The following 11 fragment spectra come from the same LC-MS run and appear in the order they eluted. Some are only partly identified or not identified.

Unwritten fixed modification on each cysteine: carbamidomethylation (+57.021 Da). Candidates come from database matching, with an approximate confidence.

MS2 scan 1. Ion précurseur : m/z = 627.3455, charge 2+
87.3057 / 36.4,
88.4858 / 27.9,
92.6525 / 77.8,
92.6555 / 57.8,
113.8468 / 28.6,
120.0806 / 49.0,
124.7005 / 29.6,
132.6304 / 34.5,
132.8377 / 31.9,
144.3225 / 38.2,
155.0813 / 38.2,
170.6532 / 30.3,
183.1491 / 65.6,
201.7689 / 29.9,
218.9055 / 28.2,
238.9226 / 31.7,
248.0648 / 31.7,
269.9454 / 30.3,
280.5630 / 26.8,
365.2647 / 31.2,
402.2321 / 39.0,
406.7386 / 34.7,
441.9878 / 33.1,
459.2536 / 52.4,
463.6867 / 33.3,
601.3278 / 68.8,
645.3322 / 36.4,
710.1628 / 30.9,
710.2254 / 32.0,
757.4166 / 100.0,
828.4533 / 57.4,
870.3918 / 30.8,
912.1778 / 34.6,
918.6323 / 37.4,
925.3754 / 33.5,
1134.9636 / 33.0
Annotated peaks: 402.2321 -> y4; 459.2536 -> y5 +G; 601.3278 -> y7 +AA; 757.4166 -> y9 +GV; 828.4533 -> y10 +A
Rank 1: GTGPIAGVAAGPTGK (confidence 90%)
PTMs: none; Error: -0.9 ppm; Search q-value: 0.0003; Precursor neutral mass: 1252.676 Da; Residues the ladder does not order: G1-I5, G7-V8, P12-K15

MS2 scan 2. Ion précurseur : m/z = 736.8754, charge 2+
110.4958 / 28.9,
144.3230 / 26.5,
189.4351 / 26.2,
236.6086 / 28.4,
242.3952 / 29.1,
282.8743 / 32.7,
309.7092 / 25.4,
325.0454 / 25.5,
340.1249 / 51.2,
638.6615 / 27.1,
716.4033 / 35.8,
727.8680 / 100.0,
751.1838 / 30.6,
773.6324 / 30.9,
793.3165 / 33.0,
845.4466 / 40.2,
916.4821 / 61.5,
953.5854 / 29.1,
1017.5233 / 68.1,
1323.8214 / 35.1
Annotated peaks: 716.4033 -> y7; 845.4466 -> y8 +E; 916.4821 -> y9 +A; 1017.5233 -> y10 +T; 340.1249 -> b5-NH3; 727.8680 -> prec-H2O++
Rank 1: QGGGGVTAEQAAALSR (confidence 90%)
PTMs: none; Error: -1.1 ppm; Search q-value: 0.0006; Precursor neutral mass: 1471.736 Da; Residues the ladder does not order: Q1-V6, Q10-R16

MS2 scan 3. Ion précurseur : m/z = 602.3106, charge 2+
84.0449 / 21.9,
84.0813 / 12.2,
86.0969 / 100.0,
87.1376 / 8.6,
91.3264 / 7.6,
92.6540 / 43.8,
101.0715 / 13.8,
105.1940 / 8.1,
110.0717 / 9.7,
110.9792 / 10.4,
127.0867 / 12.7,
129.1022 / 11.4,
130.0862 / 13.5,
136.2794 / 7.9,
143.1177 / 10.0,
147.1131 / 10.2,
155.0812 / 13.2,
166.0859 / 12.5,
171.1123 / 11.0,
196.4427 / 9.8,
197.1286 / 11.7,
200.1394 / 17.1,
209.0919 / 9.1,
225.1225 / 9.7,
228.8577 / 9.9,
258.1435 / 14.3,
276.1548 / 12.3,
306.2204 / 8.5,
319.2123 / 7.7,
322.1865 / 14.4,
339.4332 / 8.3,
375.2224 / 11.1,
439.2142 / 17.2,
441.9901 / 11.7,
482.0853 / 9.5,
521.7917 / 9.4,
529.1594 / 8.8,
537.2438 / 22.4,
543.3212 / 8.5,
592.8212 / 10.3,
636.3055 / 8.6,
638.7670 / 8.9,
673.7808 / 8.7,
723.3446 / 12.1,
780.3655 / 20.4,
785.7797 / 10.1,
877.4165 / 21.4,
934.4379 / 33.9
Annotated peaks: 537.2438 -> y4; 636.3055 -> y5 +V; 723.3446 -> y6 +S; 780.3655 -> y7 +G; 877.4165 -> y8 +P; 439.2142 -> y8++; 934.4379 -> y9 +G; 129.1022 -> a2; 86.0969 -> immonium L/I
Rank 1: VGIGPGSVCTTR (confidence 99%)
PTMs: only the fixed ones; Error: -0.9 ppm; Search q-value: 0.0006; Precursor neutral mass: 1202.607 Da; Residues the ladder does not order: V1-I3, C9-R12

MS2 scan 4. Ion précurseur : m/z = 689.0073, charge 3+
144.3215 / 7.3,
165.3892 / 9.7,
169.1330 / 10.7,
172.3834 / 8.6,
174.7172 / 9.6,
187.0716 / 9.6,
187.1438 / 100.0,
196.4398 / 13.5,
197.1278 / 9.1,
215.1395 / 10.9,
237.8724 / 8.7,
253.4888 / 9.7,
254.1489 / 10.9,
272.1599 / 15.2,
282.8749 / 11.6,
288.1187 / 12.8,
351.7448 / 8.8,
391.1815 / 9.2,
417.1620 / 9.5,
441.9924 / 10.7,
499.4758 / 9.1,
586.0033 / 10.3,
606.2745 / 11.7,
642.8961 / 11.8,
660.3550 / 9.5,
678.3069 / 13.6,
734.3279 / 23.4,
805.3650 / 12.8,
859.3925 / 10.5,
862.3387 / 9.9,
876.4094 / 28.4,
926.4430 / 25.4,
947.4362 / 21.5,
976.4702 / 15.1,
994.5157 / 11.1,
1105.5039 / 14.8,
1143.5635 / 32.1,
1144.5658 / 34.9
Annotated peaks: 391.1815 -> y3 +EDK; 606.2745 -> y6 +TGG; 734.3279 -> y8 +GA; 805.3650 -> y9 +A; 876.4094 -> y10 +A; 947.4362 -> y11 +A; 1143.5635 -> y13 +PV; 215.1395 -> b2 +TL; 859.3925 -> y10-NH3; 197.1278 -> b2-H2O; 187.1438 -> a2; 187.0716 -> internal GE; 254.1489 -> internal LTG-H2O; 272.1599 -> internal LTG; 288.1187 -> internal TGE; 417.1620 -> internal TGEE; 1144.5658 -> y13 iso1
Rank 1: TLTGEEYKPVAAAGATGGEDK (confidence 90%)
PTMs: none; Error: -0.5 ppm; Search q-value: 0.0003; Precursor neutral mass: 2064.000 Da; Residues the ladder does not order: T1-L2, T3-K8, P9-V10, G14-A15, T16-G18, E19-K21

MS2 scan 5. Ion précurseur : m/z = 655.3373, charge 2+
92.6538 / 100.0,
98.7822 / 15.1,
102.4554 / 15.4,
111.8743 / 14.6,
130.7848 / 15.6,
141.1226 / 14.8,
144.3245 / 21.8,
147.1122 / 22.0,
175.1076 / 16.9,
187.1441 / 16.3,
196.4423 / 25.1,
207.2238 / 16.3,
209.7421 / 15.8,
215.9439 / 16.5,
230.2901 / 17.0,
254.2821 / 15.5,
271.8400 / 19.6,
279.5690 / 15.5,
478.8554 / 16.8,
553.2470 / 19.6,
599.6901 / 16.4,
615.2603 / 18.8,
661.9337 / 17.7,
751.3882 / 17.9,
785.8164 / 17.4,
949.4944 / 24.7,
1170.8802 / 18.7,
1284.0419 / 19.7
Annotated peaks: 147.1122 -> y1 +K; 751.3882 -> y6; 949.4944 -> y8 +PT; 175.1076 -> a2
Rank 1: TTGTPTQEFISK (confidence 90%)
PTMs: none; Error: +3.0 ppm; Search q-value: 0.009; Precursor neutral mass: 1308.660 Da; Residues the ladder does not order: T1-T4, P5-T6, Q7-S11

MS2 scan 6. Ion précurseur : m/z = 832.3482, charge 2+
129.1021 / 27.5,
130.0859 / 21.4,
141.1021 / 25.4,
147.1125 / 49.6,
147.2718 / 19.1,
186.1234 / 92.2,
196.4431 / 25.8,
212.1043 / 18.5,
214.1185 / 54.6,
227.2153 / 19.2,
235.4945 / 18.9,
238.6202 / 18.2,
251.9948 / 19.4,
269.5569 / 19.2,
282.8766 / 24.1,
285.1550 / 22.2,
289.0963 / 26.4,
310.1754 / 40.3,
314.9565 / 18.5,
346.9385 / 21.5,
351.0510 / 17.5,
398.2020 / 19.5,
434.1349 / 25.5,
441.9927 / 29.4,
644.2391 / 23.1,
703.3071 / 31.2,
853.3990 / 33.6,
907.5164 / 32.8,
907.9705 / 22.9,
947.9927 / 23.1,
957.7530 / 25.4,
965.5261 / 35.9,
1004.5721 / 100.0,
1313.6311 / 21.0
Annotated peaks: 147.1125 -> y1 +K; 310.1754 -> y2 +Y; 703.3071 -> y5 +MFD; 214.1185 -> b2 +NV; 285.1550 -> b3 +A; 129.1021 -> y1-H2O; 130.0859 -> y1-NH3; 186.1234 -> a2
Rank 1: NVAECCQVMFDYK (confidence 90%)
PTMs: only the fixed ones; Error: -1.3 ppm; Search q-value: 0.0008; Precursor neutral mass: 1662.682 Da; Residues the ladder does not order: N1-V2, E4-V8, M9-D11

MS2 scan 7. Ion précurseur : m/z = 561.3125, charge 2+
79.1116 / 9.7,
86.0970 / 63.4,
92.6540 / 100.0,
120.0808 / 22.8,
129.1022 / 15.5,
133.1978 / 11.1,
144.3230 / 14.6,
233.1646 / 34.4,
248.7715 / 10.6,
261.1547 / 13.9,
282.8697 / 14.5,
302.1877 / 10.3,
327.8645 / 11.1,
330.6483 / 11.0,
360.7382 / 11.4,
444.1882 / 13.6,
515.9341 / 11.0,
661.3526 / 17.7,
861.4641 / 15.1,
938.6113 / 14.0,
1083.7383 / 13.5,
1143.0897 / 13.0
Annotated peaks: 661.3526 -> y6; 261.1547 -> b2 +LF; 861.4641 -> b8; 129.1022 -> y1-H2O; 233.1646 -> a2; 86.0970 -> immonium L/I; 120.0808 -> immonium F
Rank 1: LFSITLADNK (confidence 90%)
PTMs: none; Error: -2.1 ppm; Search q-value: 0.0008; Precursor neutral mass: 1120.610 Da; Residues the ladder does not order: L1-F2, S3-I4, T5-D8, N9-K10

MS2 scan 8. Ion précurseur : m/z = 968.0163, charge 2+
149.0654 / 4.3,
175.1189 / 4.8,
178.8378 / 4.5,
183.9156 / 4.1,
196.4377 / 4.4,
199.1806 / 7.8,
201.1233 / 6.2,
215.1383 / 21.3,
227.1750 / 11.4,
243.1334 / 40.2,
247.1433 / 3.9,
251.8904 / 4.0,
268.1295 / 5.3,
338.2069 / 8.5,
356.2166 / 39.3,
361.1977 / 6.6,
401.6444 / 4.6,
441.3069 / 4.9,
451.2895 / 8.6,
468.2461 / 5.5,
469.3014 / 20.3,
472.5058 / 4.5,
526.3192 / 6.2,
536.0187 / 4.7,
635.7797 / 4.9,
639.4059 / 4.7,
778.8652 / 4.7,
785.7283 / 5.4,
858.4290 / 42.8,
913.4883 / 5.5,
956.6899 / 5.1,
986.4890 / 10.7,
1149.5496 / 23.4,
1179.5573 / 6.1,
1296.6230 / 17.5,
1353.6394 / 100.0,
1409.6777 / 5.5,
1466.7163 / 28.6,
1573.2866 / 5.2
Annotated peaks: 175.1189 -> y1 +R; 858.4290 -> y7; 986.4890 -> y8 +Q; 1149.5496 -> y9 +Y; 1296.6230 -> y10 +F; 1353.6394 -> y11 +G; 1466.7163 -> y12 +I; 243.1334 -> b2 +EI; 356.2166 -> b3 +L; 469.3014 -> b4 +L; 639.4059 -> b6 +IG; 338.2069 -> b3-H2O; 451.2895 -> b4-H2O; 215.1383 -> a2; 441.3069 -> a4; 199.1806 -> internal IL-CO; 227.1750 -> internal IL
Rank 1: EILLIGFYQPNEELTR (confidence 99%)
PTMs: none; Error: +1.6 ppm; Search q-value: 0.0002; Precursor neutral mass: 1934.018 Da; Residues the ladder does not order: E1-I2, P10-T15

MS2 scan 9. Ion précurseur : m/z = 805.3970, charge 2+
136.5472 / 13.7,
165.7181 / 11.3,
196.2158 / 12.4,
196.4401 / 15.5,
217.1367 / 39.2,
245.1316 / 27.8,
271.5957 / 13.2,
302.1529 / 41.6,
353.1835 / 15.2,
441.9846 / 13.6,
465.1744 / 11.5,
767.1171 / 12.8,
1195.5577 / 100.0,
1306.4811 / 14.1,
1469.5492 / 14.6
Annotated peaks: 1195.5577 -> y11; 245.1316 -> b2 +MI; 302.1529 -> b3 +G; 217.1367 -> a2
Rank 1: MIGLPGAFDMMLTGR (confidence 60%)
Precursor neutral mass: 1608.779 Da

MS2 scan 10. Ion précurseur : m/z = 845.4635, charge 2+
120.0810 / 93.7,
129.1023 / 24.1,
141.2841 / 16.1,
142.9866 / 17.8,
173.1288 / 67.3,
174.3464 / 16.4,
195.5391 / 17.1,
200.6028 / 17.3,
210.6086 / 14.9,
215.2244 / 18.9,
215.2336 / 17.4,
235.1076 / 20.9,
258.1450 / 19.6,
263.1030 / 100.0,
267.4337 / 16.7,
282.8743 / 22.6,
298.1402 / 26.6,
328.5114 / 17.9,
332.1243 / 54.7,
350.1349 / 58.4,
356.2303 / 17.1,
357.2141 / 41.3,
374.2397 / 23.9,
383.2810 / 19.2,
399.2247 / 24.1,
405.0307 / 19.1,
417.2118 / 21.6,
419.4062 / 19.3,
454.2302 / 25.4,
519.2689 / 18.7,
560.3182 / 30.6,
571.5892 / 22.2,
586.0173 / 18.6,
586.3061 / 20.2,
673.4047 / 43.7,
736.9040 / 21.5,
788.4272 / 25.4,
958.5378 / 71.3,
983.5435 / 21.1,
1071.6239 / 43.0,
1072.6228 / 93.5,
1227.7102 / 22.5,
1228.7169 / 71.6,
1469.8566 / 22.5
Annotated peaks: 374.2397 -> y3 +QVK; 560.3182 -> y4 +W; 673.4047 -> y5 +L; 788.4272 -> y6 +D; 958.5378 -> y8 +GL; 1071.6239 -> y9 +L; 1227.7102 -> y11 +GV; 263.1030 -> b2 +FD; 350.1349 -> b3 +S; 129.1023 -> y1-H2O; 356.2303 -> y3-H2O; 357.2141 -> y3-NH3; 332.1243 -> b3-H2O; 235.1076 -> a2; 258.1450 -> internal SIG; 399.2247 -> internal LGLD; 120.0810 -> immonium F
Rank 1: FDSIGVLGLDLWQVK (confidence 99%)
PTMs: none; Error: -0.8 ppm; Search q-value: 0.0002; Precursor neutral mass: 1688.912 Da; Residues the ladder does not order: F1-D2, G5-V6, G8-L9, Q13-K15

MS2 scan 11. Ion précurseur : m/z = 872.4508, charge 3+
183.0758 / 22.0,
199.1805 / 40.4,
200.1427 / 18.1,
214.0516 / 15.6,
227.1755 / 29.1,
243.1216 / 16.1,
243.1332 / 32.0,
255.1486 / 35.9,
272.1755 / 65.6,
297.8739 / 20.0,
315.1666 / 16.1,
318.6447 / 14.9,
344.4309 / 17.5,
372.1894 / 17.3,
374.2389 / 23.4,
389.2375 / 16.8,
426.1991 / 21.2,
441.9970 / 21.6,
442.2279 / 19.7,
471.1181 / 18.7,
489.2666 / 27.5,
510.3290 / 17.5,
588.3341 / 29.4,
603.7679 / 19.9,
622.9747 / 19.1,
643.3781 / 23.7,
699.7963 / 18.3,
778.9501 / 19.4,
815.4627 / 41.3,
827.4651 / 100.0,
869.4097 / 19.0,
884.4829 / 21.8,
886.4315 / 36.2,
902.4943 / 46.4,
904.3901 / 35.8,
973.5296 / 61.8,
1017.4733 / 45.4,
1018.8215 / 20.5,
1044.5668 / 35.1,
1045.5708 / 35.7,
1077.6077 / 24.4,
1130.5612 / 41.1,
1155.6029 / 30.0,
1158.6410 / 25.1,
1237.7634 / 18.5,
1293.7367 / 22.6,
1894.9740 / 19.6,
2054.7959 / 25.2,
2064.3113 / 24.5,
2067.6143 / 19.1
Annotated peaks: 374.2389 -> y3 +LNK; 489.2666 -> y4 +D; 588.3341 -> y5 +V; 815.4627 -> y8 +GGI; 902.4943 -> y9 +S; 973.5296 -> y10 +A; 1044.5668 -> y11 +A; 227.1755 -> b2 +LI; 886.4315 -> b8; 1017.4733 -> b9 +M; 1130.5612 -> b10 +L; 884.4829 -> y9-H2O; 1155.6029 -> y12-NH3; 869.4097 -> b8-NH3; 199.1805 -> a2; 315.1666 -> internal SGGI; 442.2279 -> internal LEAQ; 1045.5708 -> y11 iso1
Rank 1: LIDNDMALMLLEAQAASGGIVDLNK (confidence 90%)
PTMs: none; Error: -1.5 ppm; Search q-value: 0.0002; Precursor neutral mass: 2614.331 Da; Residues the ladder does not order: D3-L8, L11-Q14, G18-I20, L23-K25

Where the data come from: The sample was obtained from Sparus aurata. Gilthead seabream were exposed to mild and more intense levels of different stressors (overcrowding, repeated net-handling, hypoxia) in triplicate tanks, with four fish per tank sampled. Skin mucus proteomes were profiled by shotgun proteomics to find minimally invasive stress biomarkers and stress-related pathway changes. Recorded for this sample: material: skin mucus; treatment: hypoxia. Proteolytic enzyme: trypsin. MS used: Q Exactive.